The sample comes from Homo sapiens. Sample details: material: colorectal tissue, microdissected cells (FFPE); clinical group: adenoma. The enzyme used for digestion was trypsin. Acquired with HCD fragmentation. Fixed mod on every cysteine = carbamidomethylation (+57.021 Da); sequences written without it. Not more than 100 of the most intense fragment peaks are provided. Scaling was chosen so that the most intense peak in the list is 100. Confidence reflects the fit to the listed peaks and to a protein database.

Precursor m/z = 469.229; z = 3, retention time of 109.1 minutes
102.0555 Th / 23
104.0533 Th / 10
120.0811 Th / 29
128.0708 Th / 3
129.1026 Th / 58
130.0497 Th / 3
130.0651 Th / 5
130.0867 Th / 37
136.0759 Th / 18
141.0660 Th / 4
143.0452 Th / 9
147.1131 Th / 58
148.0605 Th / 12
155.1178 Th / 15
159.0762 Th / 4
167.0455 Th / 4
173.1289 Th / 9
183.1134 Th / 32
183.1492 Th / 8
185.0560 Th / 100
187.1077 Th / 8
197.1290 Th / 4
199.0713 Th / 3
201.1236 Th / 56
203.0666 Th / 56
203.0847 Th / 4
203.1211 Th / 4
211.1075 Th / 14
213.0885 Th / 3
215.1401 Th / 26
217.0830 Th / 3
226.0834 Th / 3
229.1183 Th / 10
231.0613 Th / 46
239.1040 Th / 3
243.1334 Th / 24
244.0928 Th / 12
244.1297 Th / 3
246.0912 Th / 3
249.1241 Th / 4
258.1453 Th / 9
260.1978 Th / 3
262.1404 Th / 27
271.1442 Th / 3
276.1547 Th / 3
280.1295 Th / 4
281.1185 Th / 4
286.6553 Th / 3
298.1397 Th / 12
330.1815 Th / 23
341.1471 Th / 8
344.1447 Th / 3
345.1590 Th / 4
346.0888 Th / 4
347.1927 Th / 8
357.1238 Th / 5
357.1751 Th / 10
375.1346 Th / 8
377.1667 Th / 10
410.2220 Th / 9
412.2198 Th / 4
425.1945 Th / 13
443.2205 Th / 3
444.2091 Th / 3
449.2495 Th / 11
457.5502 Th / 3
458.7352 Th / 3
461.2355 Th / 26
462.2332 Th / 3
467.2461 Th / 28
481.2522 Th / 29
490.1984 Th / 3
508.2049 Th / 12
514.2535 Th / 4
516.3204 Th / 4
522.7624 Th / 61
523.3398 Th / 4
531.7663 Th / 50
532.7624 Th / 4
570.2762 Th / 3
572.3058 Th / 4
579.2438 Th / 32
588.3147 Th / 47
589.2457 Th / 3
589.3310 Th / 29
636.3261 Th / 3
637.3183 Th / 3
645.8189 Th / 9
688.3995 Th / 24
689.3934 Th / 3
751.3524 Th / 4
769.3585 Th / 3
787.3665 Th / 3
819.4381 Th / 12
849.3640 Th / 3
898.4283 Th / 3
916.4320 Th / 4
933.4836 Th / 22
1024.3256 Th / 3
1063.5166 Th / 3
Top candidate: DDIENMVKNAEK
Est. probability: 99%
PTMs: none
Chemical formula: C57H96N16O23S
Bonds covered: 11 of 11
Residues the ladder does not order: none
Matched peaks: 102.0555: imm. E; 104.0533: imm. M; 129.1026: y1-H2O; 130.0867: y1-NH3; 147.1131: y1; 201.1236: internal-DI-CO; 203.0666: a2; 215.1401: internal-IE-CO; 226.0834: internal-EN-H2O; 229.1183: internal-DI; 231.0613: b2; 243.1334: internal-IE; 244.0928: internal-EN; 246.0912: internal-NM; 258.1453: y2-H2O; 276.1547: y2; 286.6553: y5-NH3++; 344.1447: b3; 345.1590: internal-NMV; 347.1927: y3; 357.1238: internal-ENM-H2O; 357.1751: internal-IEN; 375.1346: internal-ENM; 410.2220: y7++; 443.2205: y4-H2O; 444.2091: y4-NH3; 458.7352: y8-NH3++; 461.2355: y4; 467.2461: y8++; 522.7624: y9-H2O++; 531.7663: y9++; 572.3058: y5-NH3; 589.3310: y5; 645.8189: y11++; 688.3995: y6; 819.4381: y7; 933.4836: y8